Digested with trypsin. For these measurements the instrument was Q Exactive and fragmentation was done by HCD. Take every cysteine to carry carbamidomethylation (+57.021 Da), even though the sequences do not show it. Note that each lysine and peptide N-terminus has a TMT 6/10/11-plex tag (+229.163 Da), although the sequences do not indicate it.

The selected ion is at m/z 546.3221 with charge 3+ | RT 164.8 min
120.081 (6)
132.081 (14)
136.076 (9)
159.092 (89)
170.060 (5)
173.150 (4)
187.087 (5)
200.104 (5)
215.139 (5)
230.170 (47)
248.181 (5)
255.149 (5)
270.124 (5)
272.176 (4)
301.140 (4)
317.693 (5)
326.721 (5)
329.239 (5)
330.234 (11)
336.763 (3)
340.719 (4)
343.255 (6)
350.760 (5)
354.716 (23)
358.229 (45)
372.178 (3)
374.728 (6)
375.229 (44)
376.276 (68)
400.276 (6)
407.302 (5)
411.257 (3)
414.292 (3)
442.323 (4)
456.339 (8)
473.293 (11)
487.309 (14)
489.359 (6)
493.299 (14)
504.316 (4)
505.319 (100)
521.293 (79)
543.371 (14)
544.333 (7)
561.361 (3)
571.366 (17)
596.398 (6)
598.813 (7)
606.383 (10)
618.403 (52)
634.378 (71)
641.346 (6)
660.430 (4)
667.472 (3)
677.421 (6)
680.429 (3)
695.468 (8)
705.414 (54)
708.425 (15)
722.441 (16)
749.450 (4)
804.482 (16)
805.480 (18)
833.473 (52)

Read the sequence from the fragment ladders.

A precursor at m/z 546.3221 with charge 3+ means a neutral mass of 1635.944 Da.

y ions, from the C-terminus, starting at water plus a proton (19.018):
y1 376.276: +357.258 = K(+229.16)
y2 505.319: +129.043 = E
y3 618.403: +113.084 = L/I
y4 804.482: +186.079 = W
What remains between the final y ion and the whole peptide (MH+)? 832.47 = residues left unassigned

Beginning at a proton (1.007), read the b ions from the N-terminus:
b1 358.229: +357.222 = Q with the terminal +229.16
b2 521.293: +163.064 = Y
b3 634.378: +113.085 = L/I
b4 705.414: +71.036 = A
b5 833.473: +128.059 = Q

The peptide QYLAQWLEK is the match, with a theoretical mass of 1635.939 Da. Caveat: nothing in these steps tells L from I.

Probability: 99%
Labelled peaks:
  505.32 y2+
  159.09 immonium W
  521.29 b2+
  634.38 b3+
  376.28 y1+
  705.41 b4+
  618.40 y3+
  833.47 b5+
  230.17 tag ion
  358.23 b1+
  805.48 a5+
  804.48 y4+
  493.30 a2+
  487.31 y2-H2O+
  330.23 a1+
  606.38 a3+
  136.08 immonium Y
  677.42 a4+
  200.10 internal AQ